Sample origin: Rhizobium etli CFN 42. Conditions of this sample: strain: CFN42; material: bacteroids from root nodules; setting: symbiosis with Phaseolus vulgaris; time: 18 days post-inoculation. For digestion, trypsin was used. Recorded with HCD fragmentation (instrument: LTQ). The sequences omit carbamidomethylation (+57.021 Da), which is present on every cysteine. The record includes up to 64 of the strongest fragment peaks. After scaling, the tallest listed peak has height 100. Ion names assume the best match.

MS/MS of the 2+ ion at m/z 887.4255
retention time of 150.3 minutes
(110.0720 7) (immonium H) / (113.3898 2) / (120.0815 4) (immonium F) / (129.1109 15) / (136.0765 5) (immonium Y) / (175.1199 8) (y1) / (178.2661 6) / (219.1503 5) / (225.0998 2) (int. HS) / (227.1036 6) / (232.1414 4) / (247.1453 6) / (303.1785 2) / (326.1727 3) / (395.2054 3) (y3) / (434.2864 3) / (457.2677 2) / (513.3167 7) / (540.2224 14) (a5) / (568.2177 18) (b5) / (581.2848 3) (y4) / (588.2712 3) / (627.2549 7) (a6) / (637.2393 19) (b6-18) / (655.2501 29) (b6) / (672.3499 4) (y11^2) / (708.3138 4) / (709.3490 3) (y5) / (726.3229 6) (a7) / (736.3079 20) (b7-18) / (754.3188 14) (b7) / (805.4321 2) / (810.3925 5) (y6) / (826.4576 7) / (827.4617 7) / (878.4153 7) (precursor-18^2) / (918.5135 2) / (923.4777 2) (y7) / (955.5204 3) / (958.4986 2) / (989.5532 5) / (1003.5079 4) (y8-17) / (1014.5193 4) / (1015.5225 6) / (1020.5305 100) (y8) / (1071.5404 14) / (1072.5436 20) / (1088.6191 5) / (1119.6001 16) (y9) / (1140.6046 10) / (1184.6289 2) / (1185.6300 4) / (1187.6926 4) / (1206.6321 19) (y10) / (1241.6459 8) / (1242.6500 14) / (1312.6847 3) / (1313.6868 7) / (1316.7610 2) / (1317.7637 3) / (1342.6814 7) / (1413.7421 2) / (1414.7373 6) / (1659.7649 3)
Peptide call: [Gln->pyro-Glu]-QFGDHSVPLTQWGYR (confident)
Chemical formula: C82H112N22O23
Precursor error: +5.3 ppm
Bond coverage: 10 of 14
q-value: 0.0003
Protein match: Phosphoglycerate mutase protein (RHE_CH02353, Q2K7Q3)
Organism: Rhizobium etli
Measured neutral mass: 1772.836 Da
Order not fixed by the main ion series: Q1-D4, G13-Y14